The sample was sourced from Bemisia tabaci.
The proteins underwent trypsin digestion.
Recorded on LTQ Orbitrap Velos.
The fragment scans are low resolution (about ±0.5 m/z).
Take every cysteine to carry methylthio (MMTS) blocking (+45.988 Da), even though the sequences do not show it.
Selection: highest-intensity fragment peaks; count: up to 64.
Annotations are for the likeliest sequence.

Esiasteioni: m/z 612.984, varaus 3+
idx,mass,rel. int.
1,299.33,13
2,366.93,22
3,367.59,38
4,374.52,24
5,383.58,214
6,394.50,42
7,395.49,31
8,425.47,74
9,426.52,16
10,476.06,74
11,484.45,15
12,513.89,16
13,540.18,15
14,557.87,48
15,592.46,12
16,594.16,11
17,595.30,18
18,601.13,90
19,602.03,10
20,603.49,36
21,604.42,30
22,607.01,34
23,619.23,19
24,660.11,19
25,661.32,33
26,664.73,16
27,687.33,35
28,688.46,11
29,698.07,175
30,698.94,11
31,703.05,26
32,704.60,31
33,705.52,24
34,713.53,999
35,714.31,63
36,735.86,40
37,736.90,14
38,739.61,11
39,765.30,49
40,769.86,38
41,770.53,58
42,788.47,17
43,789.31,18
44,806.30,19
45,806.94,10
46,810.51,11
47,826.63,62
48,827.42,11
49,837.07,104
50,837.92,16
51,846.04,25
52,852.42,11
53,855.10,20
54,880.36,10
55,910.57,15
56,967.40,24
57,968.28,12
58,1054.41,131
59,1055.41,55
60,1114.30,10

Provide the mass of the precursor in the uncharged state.
It comes to 1835.930 Da, via (m/z − 1.00728) × 3.

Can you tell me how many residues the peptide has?
Number of residues: 16.

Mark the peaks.
y12 2+	713.53
y6 2+	383.58
b13-H2O 2+	698.07
b10-H2O	1054.41
b15-H2O 2+	837.07
y14 2+	826.63
b10-H2O 13C	1055.41
y6	765.30
y9 2+	557.87
y13 2+	769.86
y8	967.40
y15 2+	855.10
y8 13C	968.28

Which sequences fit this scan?
QGLLPLTFSDPKDYDK, near certain, 99%

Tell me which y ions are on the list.
y6, y8, y9, y12, y13, y14 and y15.